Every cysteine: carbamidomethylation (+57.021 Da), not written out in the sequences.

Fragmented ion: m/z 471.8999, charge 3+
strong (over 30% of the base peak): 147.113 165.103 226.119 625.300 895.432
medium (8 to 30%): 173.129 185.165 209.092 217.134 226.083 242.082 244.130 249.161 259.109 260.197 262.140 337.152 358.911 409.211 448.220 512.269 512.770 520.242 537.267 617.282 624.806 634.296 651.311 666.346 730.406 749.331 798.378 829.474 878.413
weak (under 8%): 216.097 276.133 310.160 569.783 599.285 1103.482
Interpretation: FQDKPFNQFDK
Match confidence: 0.99
PTMs: none; Molecular formula: C66H92N16O19; Share of listed intensity explained: 61%; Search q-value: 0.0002; Precursor neutral mass: 1412.678 Da; Order not shown by the fragments: F1-Q2
Ions assigned: y1 (147.113), y2-H2O (244.130), b2-NH3 (259.109), y2 (262.140), b2 (276.133), y3 (409.211), y7^2 (448.220), y8^2 (512.269), y8^2 iso1 (512.770), y4-NH3 (520.242), y4 (537.267), y9^2 (569.783), b5-NH3 (599.285), y10-H2O^2 (624.806), y10-NH3^2 (625.300), b10^2 (634.296), y5 (651.311), int. PFNQFD (749.331), y6 (798.378), y7-NH3 (878.413), y7 (895.432)

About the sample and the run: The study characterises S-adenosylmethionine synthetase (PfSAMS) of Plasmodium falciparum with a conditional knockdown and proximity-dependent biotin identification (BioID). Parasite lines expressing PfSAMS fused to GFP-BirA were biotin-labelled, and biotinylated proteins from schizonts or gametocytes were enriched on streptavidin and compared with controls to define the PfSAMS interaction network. The sample: organism: Plasmodium falciparum; strain: NF54; extract: streptavidin pull-down of biotinylated proteins; method: nanoLC-MS/MS Orbitrap Exploris 480 DDA positive mode. Protease: trypsin. The fragments were produced by HCD.